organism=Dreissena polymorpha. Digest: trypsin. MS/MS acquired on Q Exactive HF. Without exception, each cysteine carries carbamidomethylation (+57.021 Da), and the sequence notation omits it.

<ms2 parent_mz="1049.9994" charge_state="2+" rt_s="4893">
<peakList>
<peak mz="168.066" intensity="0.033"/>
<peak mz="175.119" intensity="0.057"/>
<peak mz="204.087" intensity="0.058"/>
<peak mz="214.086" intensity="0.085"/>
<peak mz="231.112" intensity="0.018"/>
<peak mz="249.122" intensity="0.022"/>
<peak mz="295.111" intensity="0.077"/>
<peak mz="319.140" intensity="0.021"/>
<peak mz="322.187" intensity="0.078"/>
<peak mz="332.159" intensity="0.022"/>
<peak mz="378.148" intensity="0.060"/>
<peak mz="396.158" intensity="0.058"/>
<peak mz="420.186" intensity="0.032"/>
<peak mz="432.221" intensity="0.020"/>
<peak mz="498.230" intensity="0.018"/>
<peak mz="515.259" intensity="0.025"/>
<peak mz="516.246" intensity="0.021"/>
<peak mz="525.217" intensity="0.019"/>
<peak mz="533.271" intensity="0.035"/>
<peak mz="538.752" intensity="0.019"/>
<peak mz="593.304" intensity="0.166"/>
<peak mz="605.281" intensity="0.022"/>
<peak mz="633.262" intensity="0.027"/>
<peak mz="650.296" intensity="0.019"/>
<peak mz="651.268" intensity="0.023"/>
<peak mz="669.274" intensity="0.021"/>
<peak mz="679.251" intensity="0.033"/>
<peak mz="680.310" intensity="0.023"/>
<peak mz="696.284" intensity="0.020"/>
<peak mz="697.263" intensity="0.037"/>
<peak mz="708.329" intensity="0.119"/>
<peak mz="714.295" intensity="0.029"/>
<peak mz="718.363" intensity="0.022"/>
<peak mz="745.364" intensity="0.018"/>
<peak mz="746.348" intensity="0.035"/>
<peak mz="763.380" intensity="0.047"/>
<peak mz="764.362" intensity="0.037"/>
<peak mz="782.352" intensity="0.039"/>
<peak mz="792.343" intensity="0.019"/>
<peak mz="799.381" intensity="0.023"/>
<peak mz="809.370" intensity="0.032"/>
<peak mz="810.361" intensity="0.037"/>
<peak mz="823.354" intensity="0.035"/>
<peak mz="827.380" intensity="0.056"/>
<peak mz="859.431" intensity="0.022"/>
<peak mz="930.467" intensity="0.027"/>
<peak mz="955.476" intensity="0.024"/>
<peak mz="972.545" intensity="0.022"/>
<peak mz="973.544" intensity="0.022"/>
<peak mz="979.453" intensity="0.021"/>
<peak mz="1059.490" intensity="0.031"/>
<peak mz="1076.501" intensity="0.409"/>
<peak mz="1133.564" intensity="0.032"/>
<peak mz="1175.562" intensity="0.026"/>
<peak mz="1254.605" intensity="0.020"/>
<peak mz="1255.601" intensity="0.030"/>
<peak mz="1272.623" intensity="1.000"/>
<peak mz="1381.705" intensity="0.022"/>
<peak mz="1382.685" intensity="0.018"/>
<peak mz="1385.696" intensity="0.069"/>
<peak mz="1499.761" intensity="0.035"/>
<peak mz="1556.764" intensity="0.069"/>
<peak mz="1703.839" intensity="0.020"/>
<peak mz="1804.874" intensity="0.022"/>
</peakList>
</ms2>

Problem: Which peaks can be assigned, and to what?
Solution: y12 at 1272.62, y10 at 1076.50, y5 at 593.30, y6 at 708.33, y2 at 322.19, b2 at 295.11, y15 at 1556.76, y13 at 1385.70, b3-18 at 378.15, b3 at 396.16, y1 at 175.12, b7 at 827.38, b7-64 at 763.38, b6-17 at 697.26, b7-17 at 810.36, y14 at 1499.76, y7 at 823.35, int TFGN at 420.19, b7-18 at 809.37, y10-17 at 1059.49, y12-17 at 1255.60, b6 at 714.30, y11 at 1175.56, a7 at 799.38, y17 at 1804.87, int TF at 249.12, b3-64 at 332.16, int FGN at 319.14, y9 at 979.45, b6-18 at 696.28, int FGNI at 432.22, y12-18 at 1254.61, y16 at 1703.84, b4-18 at 525.22, y10^2+ at 538.75, b6-64 at 650.30, b2-64 at 231.11

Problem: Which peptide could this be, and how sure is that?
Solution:
1. FM(ox)TFGNIPVPGVDDAAEFR, secure

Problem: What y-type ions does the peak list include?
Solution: y1, y2, y5, y6, y7, y9, y10, y11, y12, y13, y14, y15, y16 and y17.

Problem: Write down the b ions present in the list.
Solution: b2, b3, b6 and b7.